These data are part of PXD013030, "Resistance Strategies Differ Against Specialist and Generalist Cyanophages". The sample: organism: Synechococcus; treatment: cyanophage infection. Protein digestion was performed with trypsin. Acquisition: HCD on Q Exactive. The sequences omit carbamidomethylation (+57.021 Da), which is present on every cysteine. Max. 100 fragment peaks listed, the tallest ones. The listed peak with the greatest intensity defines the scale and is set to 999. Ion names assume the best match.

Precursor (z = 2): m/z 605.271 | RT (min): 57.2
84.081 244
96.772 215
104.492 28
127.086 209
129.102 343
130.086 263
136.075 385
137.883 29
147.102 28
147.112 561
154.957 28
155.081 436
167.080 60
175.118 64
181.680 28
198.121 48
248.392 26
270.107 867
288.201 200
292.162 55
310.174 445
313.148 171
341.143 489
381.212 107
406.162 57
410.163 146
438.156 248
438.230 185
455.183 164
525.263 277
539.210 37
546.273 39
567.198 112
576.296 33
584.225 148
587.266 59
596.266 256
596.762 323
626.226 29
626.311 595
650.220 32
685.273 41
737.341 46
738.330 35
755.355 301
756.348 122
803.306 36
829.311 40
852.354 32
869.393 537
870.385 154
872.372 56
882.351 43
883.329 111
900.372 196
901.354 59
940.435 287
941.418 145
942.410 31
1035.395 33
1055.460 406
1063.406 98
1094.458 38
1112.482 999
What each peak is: 147.11 = y1 +K | 310.17 = y2 +Y | 381.21 = y3 +A | 438.23 = y4 +G | 525.26 = y5 +S | 626.31 = y6 +T | 755.36 = y7 +E | 869.39 = y8 +N | 940.44 = y9 +A | 1055.46 = y10 +D | 1112.48 = y11 +G | 155.08 = b2 +PG | 270.11 = b3 +D | 341.14 = b4 +A | 455.18 = b5 +N | 584.23 = b6 +E | 685.27 = b7 +T | 900.37 = b10 +SGA | 129.10 = y1-H2O | 130.09 = y1-NH3 | 292.16 = y2-H2O | 737.34 = y7-H2O | 738.33 = y7-NH3 | 1094.46 = y11-H2O | 438.16 = b5-NH3 | 567.20 = b6-NH3 | 882.35 = b10-H2O | 883.33 = b10-NH3 | 127.09 = a2 | 313.15 = a4 | 872.37 = a10 | 596.27 = precursor-H2O++ | 596.76 = precursor-NH3++ | 84.08 = immonium K-NH3 | 136.08 = immonium Y
Sequences that fit:
1. PGDANETSGAYK - very strong
Calculated mass: 1208.5309 Da | Share of listed intensity explained: 84% | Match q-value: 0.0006 | Measured neutral mass: 1208.527 Da | Order not fixed by the main ion series: none